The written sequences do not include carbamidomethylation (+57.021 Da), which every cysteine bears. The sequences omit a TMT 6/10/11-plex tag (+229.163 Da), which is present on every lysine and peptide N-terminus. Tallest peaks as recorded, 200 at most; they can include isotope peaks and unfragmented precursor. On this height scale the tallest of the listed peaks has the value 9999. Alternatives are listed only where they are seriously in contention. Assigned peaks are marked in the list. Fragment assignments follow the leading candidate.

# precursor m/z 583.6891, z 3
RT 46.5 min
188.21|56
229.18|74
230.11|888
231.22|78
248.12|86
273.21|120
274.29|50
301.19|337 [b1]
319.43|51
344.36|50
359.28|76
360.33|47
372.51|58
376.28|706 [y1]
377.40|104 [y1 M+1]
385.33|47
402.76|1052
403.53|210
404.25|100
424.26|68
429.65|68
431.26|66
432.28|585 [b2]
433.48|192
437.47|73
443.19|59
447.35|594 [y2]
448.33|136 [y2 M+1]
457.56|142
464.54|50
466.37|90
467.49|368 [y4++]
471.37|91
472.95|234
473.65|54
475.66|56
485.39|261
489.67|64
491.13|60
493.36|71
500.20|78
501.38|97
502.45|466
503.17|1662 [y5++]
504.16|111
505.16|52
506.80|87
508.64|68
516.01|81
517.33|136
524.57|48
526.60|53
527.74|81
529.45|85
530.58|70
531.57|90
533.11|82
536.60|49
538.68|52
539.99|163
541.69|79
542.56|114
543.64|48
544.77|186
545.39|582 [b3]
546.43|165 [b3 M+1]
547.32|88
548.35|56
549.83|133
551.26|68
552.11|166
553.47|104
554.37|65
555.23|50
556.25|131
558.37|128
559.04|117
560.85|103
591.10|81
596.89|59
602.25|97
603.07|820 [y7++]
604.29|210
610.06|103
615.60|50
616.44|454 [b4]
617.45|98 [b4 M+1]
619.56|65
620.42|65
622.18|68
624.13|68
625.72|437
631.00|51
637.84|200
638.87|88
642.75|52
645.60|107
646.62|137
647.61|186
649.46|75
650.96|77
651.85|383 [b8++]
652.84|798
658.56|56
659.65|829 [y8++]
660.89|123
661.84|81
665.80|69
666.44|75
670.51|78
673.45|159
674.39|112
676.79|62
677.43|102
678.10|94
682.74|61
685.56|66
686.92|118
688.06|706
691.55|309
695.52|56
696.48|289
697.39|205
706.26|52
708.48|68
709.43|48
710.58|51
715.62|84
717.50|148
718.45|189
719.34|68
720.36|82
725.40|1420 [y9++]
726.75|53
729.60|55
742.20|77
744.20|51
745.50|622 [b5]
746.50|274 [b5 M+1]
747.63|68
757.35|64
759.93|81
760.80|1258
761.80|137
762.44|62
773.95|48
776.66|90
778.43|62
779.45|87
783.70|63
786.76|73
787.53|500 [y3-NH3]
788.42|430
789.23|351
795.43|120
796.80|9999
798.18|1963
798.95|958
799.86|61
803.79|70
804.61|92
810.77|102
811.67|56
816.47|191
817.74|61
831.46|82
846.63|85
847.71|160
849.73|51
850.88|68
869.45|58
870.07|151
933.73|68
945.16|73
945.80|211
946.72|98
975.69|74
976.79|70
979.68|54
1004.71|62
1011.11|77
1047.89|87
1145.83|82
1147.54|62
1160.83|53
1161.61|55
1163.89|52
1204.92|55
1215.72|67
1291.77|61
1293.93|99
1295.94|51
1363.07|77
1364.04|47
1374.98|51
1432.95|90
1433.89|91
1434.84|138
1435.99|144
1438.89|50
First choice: AMLAEAEKAK
Certainty: 99%
PTMs: only the fixed ones; Monoisotopic mass: 1748.0475 Da; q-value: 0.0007; Protein's organism: Pelagomonas calceolata; Observed mass: 1748.045 Da; Order not shown by the fragments: E7-K8

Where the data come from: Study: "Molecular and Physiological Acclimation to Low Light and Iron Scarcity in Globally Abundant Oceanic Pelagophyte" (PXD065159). Taxon: Pelagomonas calceolata. Recorded for this sample: strain: CCMP1756; material: cells; medium: Aquil synthetic seawater; mixed conditions: iron replete, deplete and resupply at high and low light, day and night, plus pooled reference; fraction: 3. The digesting enzyme was trypsin. Note that the data were acquired on LTQ Orbitrap Velos with CID fragmentation. Fragment m/z values are accurate only to about 0.5.